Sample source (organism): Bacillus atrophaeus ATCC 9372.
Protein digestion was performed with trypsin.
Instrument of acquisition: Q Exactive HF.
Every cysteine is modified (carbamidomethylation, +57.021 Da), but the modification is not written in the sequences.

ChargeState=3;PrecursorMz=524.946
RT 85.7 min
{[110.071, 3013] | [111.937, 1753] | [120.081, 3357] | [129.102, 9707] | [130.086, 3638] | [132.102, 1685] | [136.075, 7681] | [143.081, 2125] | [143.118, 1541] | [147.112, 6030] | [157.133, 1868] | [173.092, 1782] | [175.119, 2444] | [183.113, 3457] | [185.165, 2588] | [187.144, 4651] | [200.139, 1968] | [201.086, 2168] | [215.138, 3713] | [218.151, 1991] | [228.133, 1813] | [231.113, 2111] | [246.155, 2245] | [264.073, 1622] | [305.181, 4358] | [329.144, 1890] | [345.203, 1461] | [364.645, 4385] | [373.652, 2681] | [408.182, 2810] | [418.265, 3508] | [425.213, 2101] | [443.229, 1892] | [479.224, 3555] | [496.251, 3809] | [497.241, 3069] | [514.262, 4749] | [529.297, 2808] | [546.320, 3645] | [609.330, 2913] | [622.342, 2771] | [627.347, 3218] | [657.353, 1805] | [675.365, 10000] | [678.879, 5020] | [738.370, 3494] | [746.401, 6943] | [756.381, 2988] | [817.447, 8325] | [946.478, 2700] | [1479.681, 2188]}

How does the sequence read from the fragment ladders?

The 3+ precursor ion, m/z 524.946, has neutral mass 1571.816 Da.

From a start of water plus a proton (19.018), the y ions read from the C-terminal end:
y1 147.112: +128.094 = K
y2 218.151: +71.039 = A
y3 305.181: +87.030 = S
y4 418.265: +113.084 = L/I
y5 546.320: +128.055 = Q
y6 675.365: +129.045 = E
y7 746.401: +71.036 = A
y8 817.447: +71.046 = A
y9 946.478: +129.031 = E
Final y -> MH+: 626.35 = residues left unassigned

Series: b; read from: N-terminus; start: a proton (1.007):
b2 228.133: +227.126 = possibly A + R, or L/I + N, or Q + V (order not shown)
b4 443.229: +215.096 = possibly N + T, or Q + S (order not shown)
b5 514.262: +71.033 = A
b6 627.347: +113.085 = L/I
b7 756.381: +129.034 = E

These singly charged ions give only part of the sequence: [227.126 Da][215.096 Da]ALEAAEQLSAK. L = Leu or Ile.

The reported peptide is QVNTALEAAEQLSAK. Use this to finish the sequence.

Gap 227.126 -> QV (227.127)
Gap 215.096 -> NT (215.091)
Peptide mass: 1571.816 Da (calculated).

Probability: 99%
Peaks accounted for: 147.112 = y(1) | 218.151 = y(2) | 305.181 = y(3) | 418.265 = y(4) | 546.320 = y(5) | 675.365 = y(6) | 746.401 = y(7) | 817.447 = y(8) | 946.478 = y(9) | 228.133 = b(2) | 443.229 = b(4) | 514.262 = b(5) | 627.347 = b(6) | 756.381 = b(7) | 129.102 = y(1)-18 | 130.086 = y(1)-17 | 529.297 = y(5)-17 | 657.353 = y(6)-18 | 425.213 = b(4)-18 | 496.251 = b(5)-18 | 497.241 = b(5)-17 | 609.330 = b(6)-18 | 738.370 = b(7)-18 | 200.139 = a(2) | 143.081 = int. AA | 173.092 = int. TA | 201.086 = int. EA | 329.144 = int. AEQ